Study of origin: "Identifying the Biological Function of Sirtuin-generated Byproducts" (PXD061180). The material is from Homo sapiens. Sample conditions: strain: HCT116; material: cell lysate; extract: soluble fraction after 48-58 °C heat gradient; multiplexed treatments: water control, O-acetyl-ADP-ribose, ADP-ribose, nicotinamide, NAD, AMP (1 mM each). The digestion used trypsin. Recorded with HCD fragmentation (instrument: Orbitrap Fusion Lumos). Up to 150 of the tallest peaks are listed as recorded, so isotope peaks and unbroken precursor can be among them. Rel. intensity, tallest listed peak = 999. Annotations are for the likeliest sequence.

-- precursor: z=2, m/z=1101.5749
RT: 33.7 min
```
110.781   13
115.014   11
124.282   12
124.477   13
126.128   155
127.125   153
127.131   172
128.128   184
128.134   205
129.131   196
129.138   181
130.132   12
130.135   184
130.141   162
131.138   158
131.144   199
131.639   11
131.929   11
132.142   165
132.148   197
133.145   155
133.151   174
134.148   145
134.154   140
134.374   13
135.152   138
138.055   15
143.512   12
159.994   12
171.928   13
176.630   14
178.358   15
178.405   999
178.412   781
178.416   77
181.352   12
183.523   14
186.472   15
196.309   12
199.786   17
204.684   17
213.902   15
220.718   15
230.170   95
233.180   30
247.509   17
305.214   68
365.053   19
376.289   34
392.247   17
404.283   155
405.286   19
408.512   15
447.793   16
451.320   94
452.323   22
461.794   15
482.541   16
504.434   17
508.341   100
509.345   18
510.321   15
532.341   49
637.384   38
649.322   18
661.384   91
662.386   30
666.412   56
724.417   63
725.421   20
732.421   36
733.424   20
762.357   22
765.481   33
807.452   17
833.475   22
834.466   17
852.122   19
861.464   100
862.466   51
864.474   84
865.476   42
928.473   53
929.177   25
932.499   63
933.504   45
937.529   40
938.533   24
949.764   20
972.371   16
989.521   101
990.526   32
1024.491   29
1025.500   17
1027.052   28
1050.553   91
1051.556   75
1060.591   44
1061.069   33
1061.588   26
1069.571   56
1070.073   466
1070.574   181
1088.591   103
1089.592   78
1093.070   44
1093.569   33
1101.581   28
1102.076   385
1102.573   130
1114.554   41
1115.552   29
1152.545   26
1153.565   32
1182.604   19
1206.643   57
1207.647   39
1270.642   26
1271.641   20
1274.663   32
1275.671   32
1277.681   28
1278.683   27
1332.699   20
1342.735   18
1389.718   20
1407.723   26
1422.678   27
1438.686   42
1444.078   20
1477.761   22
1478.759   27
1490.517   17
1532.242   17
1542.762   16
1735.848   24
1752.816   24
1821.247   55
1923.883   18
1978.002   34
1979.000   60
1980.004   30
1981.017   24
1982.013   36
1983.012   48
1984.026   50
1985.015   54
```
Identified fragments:
y(1) +K(+304.21): 451.320
y(2) +G: 508.341
y(3) +E: 637.384
y(4) +S: 724.417
y(6) +GM(+15.99): 928.473
y(7) +W: 1114.554
y(9) +GV: 1270.642
b(1) +(+304.21)-V: 404.283
b(2) +Q: 532.341
b(3) +E: 661.384
b(4) +A: 732.421
b(5) +E: 861.464
b(6) +A: 932.499
b(7) +G: 989.521
b(8) +V: 1088.591
b(9) +W: 1274.663
y(5)-CH4SO: 807.452
y(6)-CH4SO: 864.474
y(7)-CH4SO: 1050.553
y(9)-CH4SO: 1206.643
y(10)-CH4SO: 1277.681
y(12)-CH4SO: 1477.761
a(1): 376.289
a(8): 1060.591
prec-CH4SO++: 1069.571
intact tag: 305.214
tag reporter: 126.128
tag reporter: 127.125
tag reporter: 127.131
tag reporter: 128.128
tag reporter: 128.134
tag reporter: 129.131
tag reporter: 129.138
tag reporter: 130.132
tag reporter: 130.135
tag reporter: 130.141
tag reporter: 131.138
tag reporter: 131.144
tag reporter: 132.142
tag reporter: 132.148
tag reporter: 133.145
tag reporter: 133.151
tag reporter: 134.148
tag reporter: 134.154
tag reporter: 135.152
b(1) iso1: 405.286
y(1) iso1: 452.323
y(2) iso1: 509.345
b(3) iso1: 662.386
y(4) iso1: 725.421
b(4) iso1: 733.424
b(5) iso1: 862.466
y(6)-CH4SO iso1: 865.476
b(6) iso1: 933.504
b(7) iso1: 990.526
y(7)-CH4SO iso1: 1051.556
a(8) iso1: 1061.588
b(8) iso1: 1089.592
y(7) iso1: 1115.552
y(9)-CH4SO iso1: 1207.647
y(9) iso1: 1271.641
b(9) iso1: 1275.671
y(10)-CH4SO iso1: 1278.683
y(12)-CH4SO iso1: 1478.759
What it could be:
1. (+304.21)-VQEAEAGVWGM(+15.99)SEGK(+304.21): 0.99
Mods: a TMTpro tag on the N-terminus, oxidation on M11 and a TMTpro tag on K15
Monoisotopic mass: 2201.1284 Da
Share of listed intensity explained: 53%
Bond coverage: 13 of 14
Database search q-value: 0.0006
From protein: EH domain-binding protein 1-like protein 1 (EHBP1L1, Q8N3D4)
Position in protein: 934-948
Organism: Homo sapiens
Observed mass: 2201.135 Da